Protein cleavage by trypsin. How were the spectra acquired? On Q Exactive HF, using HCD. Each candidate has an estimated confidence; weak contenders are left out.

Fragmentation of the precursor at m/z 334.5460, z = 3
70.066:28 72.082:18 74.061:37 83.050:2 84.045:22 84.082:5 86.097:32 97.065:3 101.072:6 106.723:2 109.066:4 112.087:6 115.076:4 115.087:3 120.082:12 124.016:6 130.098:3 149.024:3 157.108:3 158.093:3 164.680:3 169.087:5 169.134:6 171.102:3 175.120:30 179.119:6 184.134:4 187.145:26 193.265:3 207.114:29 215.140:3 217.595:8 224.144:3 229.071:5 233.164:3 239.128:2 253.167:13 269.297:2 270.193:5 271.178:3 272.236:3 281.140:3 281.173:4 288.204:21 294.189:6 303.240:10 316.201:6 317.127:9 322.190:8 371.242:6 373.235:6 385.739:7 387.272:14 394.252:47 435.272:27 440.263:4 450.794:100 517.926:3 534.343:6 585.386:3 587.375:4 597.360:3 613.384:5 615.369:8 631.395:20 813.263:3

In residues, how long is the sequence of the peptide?
It contains 8 residues.

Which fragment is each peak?
175.120  y1
288.204  y2
387.272  y3
534.343  y4
631.395  y5
316.201  y5(2+)
394.252  y6(2+)
450.794  y7(2+)
215.140  b2
371.242  b3
615.369  b5
157.108  y1-18
158.093  y1-17
270.193  y2-18
271.178  y2-17
385.739  y6-17(2+)
74.061  a1
187.145  a2
70.066  P immonium
72.082  V immonium
86.097  L/I immonium
112.087  R-17 immonium
120.082  F immonium

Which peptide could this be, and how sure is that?
TLRPFVLR
Estimated confidence: 99%